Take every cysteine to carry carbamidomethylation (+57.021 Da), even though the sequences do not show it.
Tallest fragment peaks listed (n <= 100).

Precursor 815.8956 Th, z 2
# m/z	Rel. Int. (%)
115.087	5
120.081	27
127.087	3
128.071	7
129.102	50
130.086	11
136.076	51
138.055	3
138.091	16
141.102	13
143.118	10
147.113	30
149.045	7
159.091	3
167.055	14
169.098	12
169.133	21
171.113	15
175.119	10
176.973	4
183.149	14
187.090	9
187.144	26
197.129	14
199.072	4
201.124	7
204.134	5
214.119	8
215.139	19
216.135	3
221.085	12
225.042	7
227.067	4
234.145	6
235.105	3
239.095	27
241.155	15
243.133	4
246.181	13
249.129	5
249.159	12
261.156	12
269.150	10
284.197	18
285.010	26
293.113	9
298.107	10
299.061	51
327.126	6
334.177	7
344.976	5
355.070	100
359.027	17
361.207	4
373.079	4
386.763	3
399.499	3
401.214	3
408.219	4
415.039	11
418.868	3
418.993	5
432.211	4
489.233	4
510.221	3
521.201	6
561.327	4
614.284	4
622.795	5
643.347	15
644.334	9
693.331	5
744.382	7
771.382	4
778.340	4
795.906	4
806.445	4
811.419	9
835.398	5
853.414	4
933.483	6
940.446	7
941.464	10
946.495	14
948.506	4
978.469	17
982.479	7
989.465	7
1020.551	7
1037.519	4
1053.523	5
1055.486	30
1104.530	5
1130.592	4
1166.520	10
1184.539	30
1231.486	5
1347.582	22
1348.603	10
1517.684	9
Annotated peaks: 147.113 is y1 +K | 246.181 is y2 +V | 361.207 is y3 +D | 561.327 is y5 +SL | 811.419 is y7 +SY | 1055.486 is y9 +DE | 1184.539 is y10 +E | 1347.582 is y11 +Y | 1517.684 is y13 +GL | 171.113 is b2 +IG | 284.197 is b3 +L | 129.102 is y1-H2O | 130.086 is y1-NH3 | 1166.520 is y10-H2O | 143.118 is a2 | 334.177 is GLY internal | 136.076 is immonium Y
Match: IGLYEDESYSLDVK
How sure: 99%
Mods: none | Theoretical neutral mass: 1629.7774 Da | Share of listed intensity explained: 28%

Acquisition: Species sampled: Flavobacterium johnsoniae. Sample details: strain: CJ1827 (streptomycin-resistant derivative of ATCC 17061); material: cell lysate; medium: Casitone Yeast Extract (CYE); extract: anti-GFP co-immunoprecipitation after DSSO cross-linking. The proteins were cleaved with trypsin. Instrument for these spectra: Q Exactive Plus. Fragment m/z values are singly charged equivalents where a charge could be assigned, and as recorded otherwise.